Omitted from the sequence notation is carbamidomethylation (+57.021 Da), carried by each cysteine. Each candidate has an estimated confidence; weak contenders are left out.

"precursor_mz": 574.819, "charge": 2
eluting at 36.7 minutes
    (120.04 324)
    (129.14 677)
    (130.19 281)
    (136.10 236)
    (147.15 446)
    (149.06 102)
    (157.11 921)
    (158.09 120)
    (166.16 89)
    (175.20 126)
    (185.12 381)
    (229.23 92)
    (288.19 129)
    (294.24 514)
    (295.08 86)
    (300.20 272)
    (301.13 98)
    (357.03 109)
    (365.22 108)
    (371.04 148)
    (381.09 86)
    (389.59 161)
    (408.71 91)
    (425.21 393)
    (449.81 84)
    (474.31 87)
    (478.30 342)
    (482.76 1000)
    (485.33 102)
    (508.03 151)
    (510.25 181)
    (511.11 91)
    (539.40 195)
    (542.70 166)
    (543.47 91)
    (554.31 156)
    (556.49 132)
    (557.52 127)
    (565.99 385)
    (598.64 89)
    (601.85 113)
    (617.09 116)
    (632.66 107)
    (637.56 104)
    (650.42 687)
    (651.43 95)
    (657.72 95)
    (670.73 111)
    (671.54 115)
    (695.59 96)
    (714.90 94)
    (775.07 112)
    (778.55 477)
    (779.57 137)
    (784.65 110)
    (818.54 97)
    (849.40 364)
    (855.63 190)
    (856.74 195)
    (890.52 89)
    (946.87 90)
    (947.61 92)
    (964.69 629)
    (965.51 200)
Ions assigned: {"147.15": "y1+ +K", "294.24": "y2+ +F", "365.22": "y3+ +A", "478.30": "y4+ +L", "650.42": "y6+ +GD", "778.55": "y7+ +K", "849.40": "y8+ +A", "425.21": "y8++", "964.69": "y9+ +D", "482.76": "y9++", "185.12": "b2+ +AL", "300.20": "b3+ +D", "556.49": "b6+ +AKG", "855.63": "b9+ +DLA", "129.14": "y1-H2O+", "157.11": "a2+", "539.40": "y10++ or b6-NH3+", "565.99": "p-H2O++", "120.04": "immonium F", "651.43": "y6+ isotope", "779.57": "y7+ isotope", "965.51": "y9+ isotope"}
First choice: ALDAKGDLAFK
Confidence in the match: confident
Modified residues: none
Bond coverage: 9 of 10
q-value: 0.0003
Organism: Methylorubrum extorquens

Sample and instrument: The analysed material came from Methylorubrum extorquens PA1. The sample: strain: PA1; material: bacterial cells. The proteins were cleaved with trypsin. The measurements used Orbitrap Fusion as the mass spectrometer and HCD for fragmentation. MS2 resolution: low (0.5 m/z tolerance).